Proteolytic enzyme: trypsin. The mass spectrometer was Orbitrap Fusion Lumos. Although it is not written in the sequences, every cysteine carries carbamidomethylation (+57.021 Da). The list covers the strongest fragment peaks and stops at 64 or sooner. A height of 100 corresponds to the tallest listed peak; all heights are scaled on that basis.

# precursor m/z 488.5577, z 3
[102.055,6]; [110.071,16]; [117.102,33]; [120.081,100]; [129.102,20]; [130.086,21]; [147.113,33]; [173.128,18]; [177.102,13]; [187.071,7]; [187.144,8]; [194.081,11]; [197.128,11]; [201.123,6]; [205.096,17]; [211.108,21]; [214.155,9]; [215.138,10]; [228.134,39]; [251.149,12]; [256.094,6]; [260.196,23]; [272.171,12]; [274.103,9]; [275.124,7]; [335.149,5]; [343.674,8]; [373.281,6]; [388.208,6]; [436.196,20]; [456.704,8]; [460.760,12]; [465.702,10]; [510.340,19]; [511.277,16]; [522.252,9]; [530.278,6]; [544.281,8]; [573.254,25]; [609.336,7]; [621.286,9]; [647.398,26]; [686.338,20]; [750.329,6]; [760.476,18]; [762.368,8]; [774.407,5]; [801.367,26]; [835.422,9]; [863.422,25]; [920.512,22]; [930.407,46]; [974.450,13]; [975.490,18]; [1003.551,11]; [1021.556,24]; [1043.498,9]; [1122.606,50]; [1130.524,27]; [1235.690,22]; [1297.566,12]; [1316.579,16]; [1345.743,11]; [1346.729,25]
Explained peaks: 335.149 y2; 436.196 y3; 573.254 y4; 686.338 y5; 343.674 y5^2+; 801.367 y6; 930.407 y7; 465.702 y7^2+; 1043.498 y8; 522.252 y8^2+; 1130.524 y9; 1316.579 y11; 205.096 b2; 456.704 y7-H2O^2+; 621.286 y10-H2O^2+; 177.102 a2; 256.094 internal GES-H2O; 274.103 internal GES; 102.055 E immonium; 110.071 H immonium; 120.081 F immonium
Call: FGESIEDLHTCR, secure, 99%
PTMs: only the fixed ones
Error: +0.1 ppm
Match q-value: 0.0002